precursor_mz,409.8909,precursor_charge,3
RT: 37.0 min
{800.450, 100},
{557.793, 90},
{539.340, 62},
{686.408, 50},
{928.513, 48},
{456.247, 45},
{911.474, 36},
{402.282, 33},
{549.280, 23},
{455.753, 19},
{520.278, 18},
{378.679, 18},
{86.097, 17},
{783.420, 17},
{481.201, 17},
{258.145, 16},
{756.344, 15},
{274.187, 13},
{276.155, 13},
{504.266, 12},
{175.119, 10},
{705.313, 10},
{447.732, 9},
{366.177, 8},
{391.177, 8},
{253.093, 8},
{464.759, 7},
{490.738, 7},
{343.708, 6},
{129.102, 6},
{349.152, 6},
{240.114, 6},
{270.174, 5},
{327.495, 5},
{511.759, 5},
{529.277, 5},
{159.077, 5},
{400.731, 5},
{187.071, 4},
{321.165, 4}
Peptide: LGEQNFHKVR (confidence 0.99)
Molecular formula: C54H86N18O15; Calculated monoisotopic mass: 1226.6520 Da; Intensity explained: 76%; Backbone bonds with an ion: 9 of 9; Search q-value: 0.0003; Source protein: Collagen alpha-2(VI) chain (Col6a2, Q02788); Position in protein: 859-868; Organism: Mus musculus; Precursor neutral mass: 1226.651 Da; Residues the ladder does not order: none
Fragment assignments: 175.119: y1, 274.187: y2, 402.282: y3, 539.340: y4, 270.174: y4++, 686.408: y5, 343.708: y5++, 800.450: y6, 400.731: y6++, 928.513: y7, 464.759: y7++, 529.277: y8++, 557.793: y9++, 783.420: y6-NH3, 911.474: y7-NH3, 456.247: y7-NH3++, 520.278: y8-H2O++, 549.280: y9-NH3++, 159.077: GE-CO internal, 187.071: GE internal, 86.097: Imm-L/I

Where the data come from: This sample is of Mus musculus origin. Recorded for this sample: strain: CBB6F1; material: mandible (dentary); genotype: wild type; treatment: post-mortem at 21 °C; time: 24 h post-mortem. Digestion protease: trypsin. The measurements were made on Q Exactive.